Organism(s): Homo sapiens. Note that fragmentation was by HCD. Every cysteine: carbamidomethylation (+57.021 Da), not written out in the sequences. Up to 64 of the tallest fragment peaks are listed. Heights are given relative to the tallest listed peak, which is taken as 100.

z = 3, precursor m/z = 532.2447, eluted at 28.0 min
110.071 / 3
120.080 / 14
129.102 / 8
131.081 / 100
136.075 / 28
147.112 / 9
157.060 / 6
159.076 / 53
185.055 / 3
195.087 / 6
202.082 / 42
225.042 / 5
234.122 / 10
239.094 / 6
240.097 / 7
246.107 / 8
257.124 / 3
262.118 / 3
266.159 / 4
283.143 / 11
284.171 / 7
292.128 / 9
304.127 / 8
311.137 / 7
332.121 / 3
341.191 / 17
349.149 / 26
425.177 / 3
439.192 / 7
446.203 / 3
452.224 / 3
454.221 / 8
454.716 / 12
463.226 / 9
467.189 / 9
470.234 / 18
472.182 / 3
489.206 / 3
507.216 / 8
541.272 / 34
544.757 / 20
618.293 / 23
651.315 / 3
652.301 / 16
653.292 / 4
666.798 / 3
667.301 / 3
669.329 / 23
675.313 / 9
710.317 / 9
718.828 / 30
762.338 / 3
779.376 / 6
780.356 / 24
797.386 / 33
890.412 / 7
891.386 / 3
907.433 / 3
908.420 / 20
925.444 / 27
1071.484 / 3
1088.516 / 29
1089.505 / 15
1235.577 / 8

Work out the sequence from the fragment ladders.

Precursor m/z 532.2447, charge 3+, neutral mass 1593.712 Da.

For the y series, read from the C-terminus and start from water plus a proton (19.018):
y1 147.112: +128.094 = K
y2 284.171: +137.059 = H
y3 341.191: +57.020 = G
y4 470.234: +129.043 = E
y5 541.272: +71.038 = A
y6 669.329: +128.057 = Q
y7 797.386: +128.057 = Q
y8 925.444: +128.058 = Q
y9 1088.516: +163.072 = Y
y10 1235.577: +147.061 = F
Intact peptide (MH+) less the final y ion: 359.14 = an unresolved gap

b series, N-terminal residue first, counted from a proton (1.007):
b2 159.076: +158.069 = a gap that could be A + S, or G + T
b3 246.107: +87.031 = S
b5 507.216: +261.109 = a gap that could be F + N

The complement of y 1235.577 lies 114.04 from b 246.107: N

Combined: (158.069 Da)SNFYQQQAEGHK. These steps give only the mass of each gap.

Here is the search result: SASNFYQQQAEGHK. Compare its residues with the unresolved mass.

Gap 158.069 -> SA (158.069)
Peptide mass: 1593.717 Da (calculated).

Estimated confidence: 0.99
Interpreted peaks: 110.071 -> immonium H, 120.080 -> immonium F, 129.102 -> y1-H2O, 131.081 -> a2, 136.075 -> immonium Y, 147.112 -> y1, 159.076 -> b2, 195.087 -> internal-GH, 202.082 -> internal-SN, 234.122 -> internal-NF-CO, 246.107 -> b3, 257.124 -> internal-QQ, 262.118 -> internal-NF, 266.159 -> y2-H2O, 283.143 -> internal-FY-CO, 284.171 -> y2, 292.128 -> internal-YQ, 311.137 -> internal-FY, 341.191 -> y3, 349.149 -> internal-SNF, 425.177 -> internal-NFY, 439.192 -> internal-FYQ, 452.224 -> y4-H2O, 454.221 -> y8-H2O²⁺, 454.716 -> y8-NH3²⁺, 463.226 -> y8²⁺, 470.234 -> y4, 489.206 -> b5-H2O, 507.216 -> b5, 541.272 -> y5, 544.757 -> y9²⁺, 618.293 -> y10²⁺, 651.315 -> y6-H2O, 652.301 -> y6-NH3, 666.798 -> y11-NH3²⁺, 667.301 -> y11-NH3²⁺ iso1, 669.329 -> y6, 675.313 -> y11²⁺, 710.317 -> y12-NH3²⁺, 718.828 -> y12²⁺, 779.376 -> y7-H2O, 780.356 -> y7-NH3, 797.386 -> y7, 907.433 -> y8-H2O, 908.420 -> y8-NH3, 925.444 -> y8, 1071.484 -> y9-NH3, 1088.516 -> y9, 1235.577 -> y10